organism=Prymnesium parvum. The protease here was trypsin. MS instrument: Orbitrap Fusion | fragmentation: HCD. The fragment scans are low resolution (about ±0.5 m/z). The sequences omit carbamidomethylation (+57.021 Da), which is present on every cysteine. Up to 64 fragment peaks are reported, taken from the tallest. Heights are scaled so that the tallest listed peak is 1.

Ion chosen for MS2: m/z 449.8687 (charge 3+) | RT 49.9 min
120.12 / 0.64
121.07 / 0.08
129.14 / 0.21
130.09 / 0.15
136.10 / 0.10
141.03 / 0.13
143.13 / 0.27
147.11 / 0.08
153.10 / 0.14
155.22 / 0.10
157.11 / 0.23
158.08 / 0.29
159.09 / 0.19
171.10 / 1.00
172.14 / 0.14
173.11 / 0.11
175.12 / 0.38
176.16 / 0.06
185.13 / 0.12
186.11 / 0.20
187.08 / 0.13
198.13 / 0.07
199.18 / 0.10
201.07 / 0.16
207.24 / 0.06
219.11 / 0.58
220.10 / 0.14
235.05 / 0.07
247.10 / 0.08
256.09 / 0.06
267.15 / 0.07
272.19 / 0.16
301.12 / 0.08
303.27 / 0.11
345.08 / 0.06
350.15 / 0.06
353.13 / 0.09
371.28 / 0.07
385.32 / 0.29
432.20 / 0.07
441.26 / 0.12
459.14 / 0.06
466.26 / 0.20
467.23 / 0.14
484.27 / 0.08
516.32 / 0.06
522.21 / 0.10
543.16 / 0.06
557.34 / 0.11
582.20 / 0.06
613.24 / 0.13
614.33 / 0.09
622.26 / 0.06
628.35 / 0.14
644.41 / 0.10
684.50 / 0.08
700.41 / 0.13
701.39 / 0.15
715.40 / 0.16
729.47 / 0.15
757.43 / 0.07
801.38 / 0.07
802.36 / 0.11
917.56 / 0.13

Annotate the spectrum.
120.12 -> imm F, 219.11 -> a2+, 175.12 -> y1+, 158.08 -> y1-NH3+, 157.11 -> y1-H2O+, 466.26 -> y3+, 700.41 -> y5+, 613.24 -> y4+, 303.27 -> y2+, 136.10 -> imm Y, 247.10 -> b2+, 801.38 -> y6+, 432.20 -> b4+

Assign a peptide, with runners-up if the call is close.
DMNADTSFYKR
Probability correct: 99%

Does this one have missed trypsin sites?
Missed sites: 1, after K10.

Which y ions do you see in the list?
y1, y2, y3, y4, y5 and y6.